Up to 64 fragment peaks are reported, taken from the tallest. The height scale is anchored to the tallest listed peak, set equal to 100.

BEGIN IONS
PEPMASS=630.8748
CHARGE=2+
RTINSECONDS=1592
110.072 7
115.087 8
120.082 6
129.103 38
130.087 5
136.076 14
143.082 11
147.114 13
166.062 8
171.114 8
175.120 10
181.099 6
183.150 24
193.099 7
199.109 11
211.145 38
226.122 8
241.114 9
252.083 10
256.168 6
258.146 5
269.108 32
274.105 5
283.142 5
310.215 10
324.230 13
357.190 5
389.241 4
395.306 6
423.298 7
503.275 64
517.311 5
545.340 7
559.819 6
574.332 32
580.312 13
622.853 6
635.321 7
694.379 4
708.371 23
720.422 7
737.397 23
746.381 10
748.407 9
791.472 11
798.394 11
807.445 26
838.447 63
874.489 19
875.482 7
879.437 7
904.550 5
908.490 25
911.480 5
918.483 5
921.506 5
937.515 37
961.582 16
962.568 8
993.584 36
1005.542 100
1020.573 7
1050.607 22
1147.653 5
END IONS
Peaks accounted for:
- y(1), 147.114
- y(3), 389.241
- y(7), 791.472
- y(8), 904.550
- y(9), 961.582
- y(10)^2, 545.340
- b(4), 357.190
- y(1)-H2O, 129.103
- y(1)-NH3, 130.087
- y(2)-H2O, 258.146
- b(3)-NH3, 283.142
- immonium F, 120.082
Interpretation: GNKGIAAFILEK [90%]
Chemical formula: C58H97N15O16; Error: +8.9 ppm; From protein: Acyl-CoA dehydrogenase (DEACI_1119, A0A8S0XAY4); Residues whose order the peaks leave open: G1-N2, A6-I9, L10-E11
Likely interfering peptide: LPLVTYGGTALR (2+, m/z 630.87): y(1) 175.120, b(2) 211.145, b(3) 324.230, b(4) 423.298, y(5) 517.311, y(6) 574.332, y(7) 737.397, y(8) 838.447, y(9) 937.515, y(10) 1050.607, y(11) 1147.653

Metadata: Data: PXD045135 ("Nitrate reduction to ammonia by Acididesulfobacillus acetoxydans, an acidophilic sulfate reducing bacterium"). The biological source of the sample is Acididesulfobacillus acetoxydans. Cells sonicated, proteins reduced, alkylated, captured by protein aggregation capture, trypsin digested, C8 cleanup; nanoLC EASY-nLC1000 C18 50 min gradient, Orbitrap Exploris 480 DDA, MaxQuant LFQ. Digestion was done with trypsin. Acquired on Orbitrap Exploris 480 with HCD.